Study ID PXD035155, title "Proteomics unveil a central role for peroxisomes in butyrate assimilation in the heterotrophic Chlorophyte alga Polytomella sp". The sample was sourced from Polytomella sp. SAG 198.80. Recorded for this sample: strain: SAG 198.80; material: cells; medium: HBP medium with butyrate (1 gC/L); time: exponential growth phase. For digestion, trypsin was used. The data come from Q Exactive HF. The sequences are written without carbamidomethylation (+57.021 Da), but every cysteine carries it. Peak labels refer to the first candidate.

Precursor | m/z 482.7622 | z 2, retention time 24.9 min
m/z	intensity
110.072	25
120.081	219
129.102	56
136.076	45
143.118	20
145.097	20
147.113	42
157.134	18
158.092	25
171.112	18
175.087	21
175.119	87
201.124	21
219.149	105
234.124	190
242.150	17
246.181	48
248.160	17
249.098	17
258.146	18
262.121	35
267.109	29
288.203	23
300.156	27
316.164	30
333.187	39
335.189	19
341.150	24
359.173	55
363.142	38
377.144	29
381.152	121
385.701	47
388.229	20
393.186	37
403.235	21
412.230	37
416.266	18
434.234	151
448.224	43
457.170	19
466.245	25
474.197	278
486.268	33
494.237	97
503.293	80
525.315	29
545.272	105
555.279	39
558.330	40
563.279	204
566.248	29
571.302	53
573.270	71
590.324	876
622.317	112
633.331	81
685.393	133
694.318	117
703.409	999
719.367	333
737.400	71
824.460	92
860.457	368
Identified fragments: imm. F at 120.081, y1-NH3 at 158.092, y1 at 175.119, internal LS at 201.124, a2 at 234.124, b2 at 262.121, y2 at 288.203, y4-NH3 at 486.268, y4 at 503.293, b5-NH3 at 573.270, y5 at 590.324, y6-H2O at 685.393, y6 at 703.409
Top candidate: NFLSQSLR
Probability: 0.95
PTMs: none
Calculated monoisotopic mass: 963.5138 Da
Intensity explained: 45%
Backbone bonds with an ion: 5 of 7
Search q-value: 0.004
Observed mass: 963.510 Da
Stretches of unproven order: N1-F2, Q5-S6